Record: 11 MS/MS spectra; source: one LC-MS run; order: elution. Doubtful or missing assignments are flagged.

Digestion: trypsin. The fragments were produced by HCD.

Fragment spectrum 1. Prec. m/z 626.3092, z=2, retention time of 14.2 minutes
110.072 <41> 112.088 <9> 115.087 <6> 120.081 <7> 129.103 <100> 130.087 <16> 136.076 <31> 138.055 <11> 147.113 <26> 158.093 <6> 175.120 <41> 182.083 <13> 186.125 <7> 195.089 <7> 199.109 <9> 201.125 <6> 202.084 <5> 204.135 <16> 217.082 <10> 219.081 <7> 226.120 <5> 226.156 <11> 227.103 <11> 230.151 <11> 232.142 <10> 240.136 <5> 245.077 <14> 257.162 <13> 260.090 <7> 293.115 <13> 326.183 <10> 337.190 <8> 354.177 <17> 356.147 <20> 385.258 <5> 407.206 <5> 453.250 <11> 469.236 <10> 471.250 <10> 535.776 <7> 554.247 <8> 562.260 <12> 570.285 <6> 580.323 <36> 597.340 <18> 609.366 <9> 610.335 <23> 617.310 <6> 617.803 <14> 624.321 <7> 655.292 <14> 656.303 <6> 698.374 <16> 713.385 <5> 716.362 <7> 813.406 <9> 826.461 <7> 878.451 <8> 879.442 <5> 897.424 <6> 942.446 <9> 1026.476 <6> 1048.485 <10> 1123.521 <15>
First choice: RQPMTVYGDGK, 0.55
Peaks accounted for: 112.088 = imm(R-NH3), 129.103 = y1-H2O, 130.087 = y1-NH3, 136.076 = imm(Y), 147.113 = y1, 186.125 = y2-H2O, 204.135 = y2, 617.310 = prec-H2O++, 617.803 = prec-NH3++, 713.385 = b6, 1048.485 = b9

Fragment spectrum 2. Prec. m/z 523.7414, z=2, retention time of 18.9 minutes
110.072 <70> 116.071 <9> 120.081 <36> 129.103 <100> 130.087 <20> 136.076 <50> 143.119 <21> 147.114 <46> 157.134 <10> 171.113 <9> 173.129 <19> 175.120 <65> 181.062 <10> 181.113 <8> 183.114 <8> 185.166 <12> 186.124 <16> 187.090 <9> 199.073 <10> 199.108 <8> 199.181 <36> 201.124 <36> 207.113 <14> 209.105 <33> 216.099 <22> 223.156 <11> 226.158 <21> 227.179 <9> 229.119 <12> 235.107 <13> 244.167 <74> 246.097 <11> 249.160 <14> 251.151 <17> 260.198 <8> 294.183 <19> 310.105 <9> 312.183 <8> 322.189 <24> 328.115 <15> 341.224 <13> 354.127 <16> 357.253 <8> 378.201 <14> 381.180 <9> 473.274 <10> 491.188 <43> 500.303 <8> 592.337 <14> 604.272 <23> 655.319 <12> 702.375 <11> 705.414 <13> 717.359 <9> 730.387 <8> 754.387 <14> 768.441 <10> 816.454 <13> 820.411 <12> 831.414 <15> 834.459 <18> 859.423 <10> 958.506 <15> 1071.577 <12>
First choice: unidentified

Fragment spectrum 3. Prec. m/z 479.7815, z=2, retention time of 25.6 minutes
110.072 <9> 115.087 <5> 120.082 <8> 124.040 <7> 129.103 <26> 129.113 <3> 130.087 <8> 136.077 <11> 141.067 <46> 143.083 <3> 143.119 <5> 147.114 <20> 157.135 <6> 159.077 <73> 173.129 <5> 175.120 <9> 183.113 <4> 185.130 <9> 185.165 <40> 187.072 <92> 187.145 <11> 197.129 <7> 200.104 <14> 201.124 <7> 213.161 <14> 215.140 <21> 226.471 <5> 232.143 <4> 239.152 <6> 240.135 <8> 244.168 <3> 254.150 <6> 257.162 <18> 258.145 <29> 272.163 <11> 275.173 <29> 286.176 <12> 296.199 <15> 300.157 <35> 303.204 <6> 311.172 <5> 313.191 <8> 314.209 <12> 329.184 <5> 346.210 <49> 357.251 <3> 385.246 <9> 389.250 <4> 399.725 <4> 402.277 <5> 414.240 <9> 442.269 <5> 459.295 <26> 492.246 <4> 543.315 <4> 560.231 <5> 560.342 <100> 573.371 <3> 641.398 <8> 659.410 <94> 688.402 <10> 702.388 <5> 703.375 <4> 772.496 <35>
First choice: GEIVTLAQK, 0.99
PTMs: none
Chemical formula: C42H75N11O14
Theoretical neutral mass: 957.5495 Da
Precursor error: -1.1 ppm
Share of listed intensity explained: 81%
Cleavages seen: 7 of 8
Peaks accounted for: 129.103 = y1-H2O, 130.087 = y1-NH3, 147.114 = y1, 157.135 = internal LA-CO, 159.077 = a2, 173.129 = internal VT-CO, 183.113 = internal VT-H2O, 185.130 = internal LA, 185.165 = internal IV-CO, 187.072 = b2, 187.145 = internal TL-CO, 197.129 = internal TL-H2O, 200.104 = internal AQ, 201.124 = internal VT, 213.161 = internal IV, 215.140 = internal TL, 257.162 = y2-H2O, 258.145 = y2-NH3, 272.163 = a3, 275.173 = y2, 286.176 = internal TLA, 296.199 = internal IVT-H2O, 300.157 = b3, 313.191 = internal LAQ, 314.209 = internal IVT, 329.184 = y3-NH3, 346.210 = y3, 385.246 = internal VTLA, 442.269 = y4-NH3, 459.295 = y4, 543.315 = y5-NH3, 560.342 = y5, 641.398 = y6-H2O, 659.410 = y6, 772.496 = y7

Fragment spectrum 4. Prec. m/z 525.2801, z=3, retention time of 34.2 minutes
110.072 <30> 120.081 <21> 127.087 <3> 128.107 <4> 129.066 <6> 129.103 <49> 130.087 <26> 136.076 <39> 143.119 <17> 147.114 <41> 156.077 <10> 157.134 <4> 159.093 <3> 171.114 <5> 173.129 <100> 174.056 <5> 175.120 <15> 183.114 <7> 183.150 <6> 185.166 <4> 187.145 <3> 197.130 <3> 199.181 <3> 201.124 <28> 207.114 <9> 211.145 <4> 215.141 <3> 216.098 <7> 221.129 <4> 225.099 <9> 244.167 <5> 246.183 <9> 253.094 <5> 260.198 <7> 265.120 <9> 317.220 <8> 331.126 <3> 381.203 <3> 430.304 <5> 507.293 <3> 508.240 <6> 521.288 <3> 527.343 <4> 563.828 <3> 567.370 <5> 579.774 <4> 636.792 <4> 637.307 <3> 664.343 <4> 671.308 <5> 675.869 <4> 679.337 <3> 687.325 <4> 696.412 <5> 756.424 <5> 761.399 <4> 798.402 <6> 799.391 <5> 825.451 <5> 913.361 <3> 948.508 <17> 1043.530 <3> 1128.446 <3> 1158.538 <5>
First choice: unknown

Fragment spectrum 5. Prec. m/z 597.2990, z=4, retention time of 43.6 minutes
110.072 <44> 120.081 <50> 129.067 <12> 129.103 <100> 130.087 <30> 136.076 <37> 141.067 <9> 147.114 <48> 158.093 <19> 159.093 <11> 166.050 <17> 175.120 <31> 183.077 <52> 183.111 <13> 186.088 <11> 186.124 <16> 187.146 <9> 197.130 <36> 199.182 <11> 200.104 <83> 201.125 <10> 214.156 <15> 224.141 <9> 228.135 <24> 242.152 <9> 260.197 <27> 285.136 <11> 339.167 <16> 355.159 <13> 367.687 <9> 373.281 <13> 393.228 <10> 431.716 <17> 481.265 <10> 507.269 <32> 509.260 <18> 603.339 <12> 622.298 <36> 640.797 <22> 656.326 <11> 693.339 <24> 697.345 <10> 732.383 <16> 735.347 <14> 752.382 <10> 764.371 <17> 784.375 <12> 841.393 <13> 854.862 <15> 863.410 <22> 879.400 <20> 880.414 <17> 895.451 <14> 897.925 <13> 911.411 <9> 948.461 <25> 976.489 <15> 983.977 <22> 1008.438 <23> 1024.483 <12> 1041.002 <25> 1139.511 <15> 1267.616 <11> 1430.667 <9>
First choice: unknown

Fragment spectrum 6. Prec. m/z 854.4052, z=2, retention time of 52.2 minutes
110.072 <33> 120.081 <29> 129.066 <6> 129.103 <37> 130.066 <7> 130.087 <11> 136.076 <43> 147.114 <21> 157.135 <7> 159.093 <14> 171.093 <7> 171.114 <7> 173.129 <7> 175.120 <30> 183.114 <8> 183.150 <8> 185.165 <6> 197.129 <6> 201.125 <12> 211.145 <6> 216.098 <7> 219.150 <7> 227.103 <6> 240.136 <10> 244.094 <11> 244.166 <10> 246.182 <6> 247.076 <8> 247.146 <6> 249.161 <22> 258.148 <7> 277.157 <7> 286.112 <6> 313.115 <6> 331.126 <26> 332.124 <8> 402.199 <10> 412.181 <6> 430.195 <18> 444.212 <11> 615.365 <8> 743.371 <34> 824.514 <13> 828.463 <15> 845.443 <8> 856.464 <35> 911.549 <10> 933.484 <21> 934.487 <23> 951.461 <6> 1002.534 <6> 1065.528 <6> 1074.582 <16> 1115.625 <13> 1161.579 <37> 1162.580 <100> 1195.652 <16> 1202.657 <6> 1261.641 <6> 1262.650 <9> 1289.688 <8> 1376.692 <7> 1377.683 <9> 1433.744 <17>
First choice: unknown

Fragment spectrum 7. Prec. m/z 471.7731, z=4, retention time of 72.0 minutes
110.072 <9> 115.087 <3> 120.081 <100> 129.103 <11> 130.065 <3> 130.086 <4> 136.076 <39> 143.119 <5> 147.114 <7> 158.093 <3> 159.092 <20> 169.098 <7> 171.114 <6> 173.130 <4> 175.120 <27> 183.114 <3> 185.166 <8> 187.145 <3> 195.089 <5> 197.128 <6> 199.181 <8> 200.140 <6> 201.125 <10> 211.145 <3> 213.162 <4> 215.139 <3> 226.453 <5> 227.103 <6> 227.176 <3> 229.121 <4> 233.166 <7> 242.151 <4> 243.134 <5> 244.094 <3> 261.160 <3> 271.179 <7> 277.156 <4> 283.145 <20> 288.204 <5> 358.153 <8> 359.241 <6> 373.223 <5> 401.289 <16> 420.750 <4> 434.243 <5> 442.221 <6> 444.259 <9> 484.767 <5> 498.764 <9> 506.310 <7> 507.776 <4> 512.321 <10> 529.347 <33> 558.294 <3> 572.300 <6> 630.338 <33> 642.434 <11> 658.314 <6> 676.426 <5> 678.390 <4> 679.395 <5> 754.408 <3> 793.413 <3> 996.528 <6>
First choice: HKVPEYLEFVIQLIR, 0.98
PTMs: none
Chemical formula: C90H142N22O22
Theoretical neutral mass: 1883.0669 Da
Precursor error: -1.9 ppm
Share of listed intensity explained: 56%
Cleavages seen: 8 of 14
Peaks accounted for: 110.072 = imm(H), 120.081 = imm(F), 136.076 = imm(Y), 158.093 = y1-NH3, 175.120 = y1, 185.166 = internal VI-CO, 197.128 = internal VP, 199.181 = internal LI-CO, 213.162 = internal VI, 215.139 = internal LE-CO, 227.103 = internal PE, 227.176 = internal LI, 242.151 = internal IQ, 243.134 = internal LE, 271.179 = y2-NH3, 277.156 = internal YL, 288.204 = y2, 401.289 = y3, 434.243 = b7++, 498.764 = b8++, 512.321 = y4-NH3, 529.347 = y4, 572.300 = b9++, 642.434 = y5, 996.528 = b8

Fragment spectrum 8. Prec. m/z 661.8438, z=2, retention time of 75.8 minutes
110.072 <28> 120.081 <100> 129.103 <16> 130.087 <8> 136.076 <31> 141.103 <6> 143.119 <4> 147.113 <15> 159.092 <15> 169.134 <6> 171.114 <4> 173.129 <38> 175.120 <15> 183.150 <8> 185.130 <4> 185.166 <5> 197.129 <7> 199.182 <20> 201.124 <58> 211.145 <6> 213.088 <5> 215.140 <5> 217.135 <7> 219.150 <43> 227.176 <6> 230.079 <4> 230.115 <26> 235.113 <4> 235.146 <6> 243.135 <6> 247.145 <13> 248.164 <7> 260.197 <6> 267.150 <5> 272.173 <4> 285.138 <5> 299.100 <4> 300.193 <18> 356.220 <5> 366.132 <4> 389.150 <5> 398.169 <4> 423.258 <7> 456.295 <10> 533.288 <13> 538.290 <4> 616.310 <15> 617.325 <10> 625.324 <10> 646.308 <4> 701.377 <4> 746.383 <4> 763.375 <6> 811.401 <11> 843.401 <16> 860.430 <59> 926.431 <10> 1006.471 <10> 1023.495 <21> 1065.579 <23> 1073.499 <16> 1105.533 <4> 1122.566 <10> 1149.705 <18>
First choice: none found
Seems to contain ions of: VFFDWSDYLK, charge 2, m/z 660.32; its peaks: 147.113 = y1, 247.145 = b2, 260.197 = y2, 423.258 = y3, 538.290 = y4, 625.324 = y5, 811.401 = y6, 926.431 = y7, 1073.499 = y8

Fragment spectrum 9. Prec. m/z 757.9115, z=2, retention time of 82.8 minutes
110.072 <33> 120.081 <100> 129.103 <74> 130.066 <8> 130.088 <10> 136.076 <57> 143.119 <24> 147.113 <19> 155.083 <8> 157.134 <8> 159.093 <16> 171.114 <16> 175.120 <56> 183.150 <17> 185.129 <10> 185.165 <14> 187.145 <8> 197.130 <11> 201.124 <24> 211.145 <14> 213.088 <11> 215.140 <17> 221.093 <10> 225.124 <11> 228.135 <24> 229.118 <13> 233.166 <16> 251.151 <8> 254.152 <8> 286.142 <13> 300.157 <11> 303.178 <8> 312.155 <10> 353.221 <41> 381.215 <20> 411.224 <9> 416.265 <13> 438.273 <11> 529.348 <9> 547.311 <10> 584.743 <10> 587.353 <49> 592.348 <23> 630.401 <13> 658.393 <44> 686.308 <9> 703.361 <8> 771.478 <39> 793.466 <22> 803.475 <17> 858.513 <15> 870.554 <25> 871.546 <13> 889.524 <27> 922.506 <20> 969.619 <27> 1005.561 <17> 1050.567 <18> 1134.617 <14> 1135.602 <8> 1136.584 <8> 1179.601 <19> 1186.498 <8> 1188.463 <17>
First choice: (-17.03)-QLGVEFTPLAESIK, 0.50
Peaks accounted for: 120.081 = imm(F), 129.103 = y1-H2O, 130.088 = y1-NH3, 147.113 = y1, 197.130 = a2, 225.124 = b2, 254.152 = a3, 353.221 = a4, 381.215 = b4, 547.311 = y5, 1005.561 = y9, 1134.617 = y10
Probably co-isolated: VQDDEVGDGTTSVVVLAGELLR, charge 3, m/z 758.06; its peaks: 175.120 = y1, 228.135 = b2, 587.353 = y5, 658.393 = y6, 771.478 = y7, 969.619 = y9

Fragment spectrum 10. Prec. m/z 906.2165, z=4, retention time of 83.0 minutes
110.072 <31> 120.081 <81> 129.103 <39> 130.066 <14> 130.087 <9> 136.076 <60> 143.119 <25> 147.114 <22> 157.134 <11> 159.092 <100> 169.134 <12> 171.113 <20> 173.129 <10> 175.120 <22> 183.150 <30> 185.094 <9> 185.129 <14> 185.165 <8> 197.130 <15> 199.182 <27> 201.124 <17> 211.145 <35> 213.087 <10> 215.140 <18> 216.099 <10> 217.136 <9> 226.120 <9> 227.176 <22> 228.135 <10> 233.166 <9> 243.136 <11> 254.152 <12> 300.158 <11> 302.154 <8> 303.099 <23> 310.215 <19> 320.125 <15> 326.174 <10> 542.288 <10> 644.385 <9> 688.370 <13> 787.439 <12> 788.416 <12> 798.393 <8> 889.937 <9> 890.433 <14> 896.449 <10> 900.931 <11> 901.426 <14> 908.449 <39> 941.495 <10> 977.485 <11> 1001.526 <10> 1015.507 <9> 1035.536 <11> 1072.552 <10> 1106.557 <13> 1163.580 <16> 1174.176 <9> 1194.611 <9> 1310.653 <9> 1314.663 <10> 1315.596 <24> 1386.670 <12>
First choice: LLEEGISQAAAEVVTVVRPPKDEEDIIVGDEWD, 0.60
Peaks accounted for: 159.092 = imm(W), 199.182 = a2, 227.176 = b2, 320.125 = y2, 542.288 = b5, 941.495 = b9, 1106.557 = y19++, 1163.580 = b32+++, 1194.611 = b12-H2O

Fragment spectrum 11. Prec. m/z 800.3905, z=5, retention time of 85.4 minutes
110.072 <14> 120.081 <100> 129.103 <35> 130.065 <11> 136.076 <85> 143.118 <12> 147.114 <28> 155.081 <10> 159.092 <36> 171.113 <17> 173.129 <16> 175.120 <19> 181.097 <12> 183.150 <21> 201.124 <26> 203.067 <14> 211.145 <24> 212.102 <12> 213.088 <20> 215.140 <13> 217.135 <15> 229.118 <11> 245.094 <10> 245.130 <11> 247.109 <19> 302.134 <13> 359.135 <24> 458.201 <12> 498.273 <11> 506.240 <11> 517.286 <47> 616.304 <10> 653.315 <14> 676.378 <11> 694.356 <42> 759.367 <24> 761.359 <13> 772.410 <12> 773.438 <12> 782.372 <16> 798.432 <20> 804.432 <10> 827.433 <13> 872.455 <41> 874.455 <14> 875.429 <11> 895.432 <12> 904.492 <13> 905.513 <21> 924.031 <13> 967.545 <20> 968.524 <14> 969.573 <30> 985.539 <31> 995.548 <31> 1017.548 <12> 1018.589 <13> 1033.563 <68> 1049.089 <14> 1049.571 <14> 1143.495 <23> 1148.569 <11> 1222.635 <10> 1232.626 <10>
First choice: no reliable match